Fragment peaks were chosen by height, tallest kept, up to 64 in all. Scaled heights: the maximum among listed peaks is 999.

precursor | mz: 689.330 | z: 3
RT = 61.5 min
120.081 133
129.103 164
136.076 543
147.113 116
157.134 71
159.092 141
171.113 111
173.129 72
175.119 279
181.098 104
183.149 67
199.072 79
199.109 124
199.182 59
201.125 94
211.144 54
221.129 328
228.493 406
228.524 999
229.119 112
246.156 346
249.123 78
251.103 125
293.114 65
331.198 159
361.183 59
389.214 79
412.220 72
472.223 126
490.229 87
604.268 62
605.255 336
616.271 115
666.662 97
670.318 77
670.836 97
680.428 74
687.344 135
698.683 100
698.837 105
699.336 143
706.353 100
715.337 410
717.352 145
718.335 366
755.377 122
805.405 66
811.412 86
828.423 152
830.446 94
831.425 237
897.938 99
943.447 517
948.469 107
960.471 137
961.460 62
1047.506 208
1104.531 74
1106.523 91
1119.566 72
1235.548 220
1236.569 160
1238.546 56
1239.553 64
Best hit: RAEDGSVIDYELIDQ[+0.9840]DAR, 99%
Elemental formula: C86H136N24O35; Intensity explained: 47%; Bonds covered: 13 of 17; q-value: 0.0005; From protein: Annexin A2 (ANXA2, P07355); Position in protein: 179-196
Fragment assignments:
136.076  immonium Y
943.447  b9
715.337  b7
718.335  y6
246.156  y2
605.255  y5
175.119  y1
831.425  y7
1235.548  b11
828.423  b8
717.352  y12-NH3++
960.471  y8
687.344  a7
472.223  b4
616.271  b6
229.119  ID internal
181.098  y3++
201.125  ID-CO internal
1106.523  b10
490.229  y4
293.114  YE internal
1239.553  y10 isotope
361.183  y3
1238.546  y10

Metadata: The specimen is from Homo sapiens. Sample conditions: strain: A549; material: cells. The protease used was trypsin. Note that the data were acquired on Orbitrap Exploris 480 with HCD fragmentation.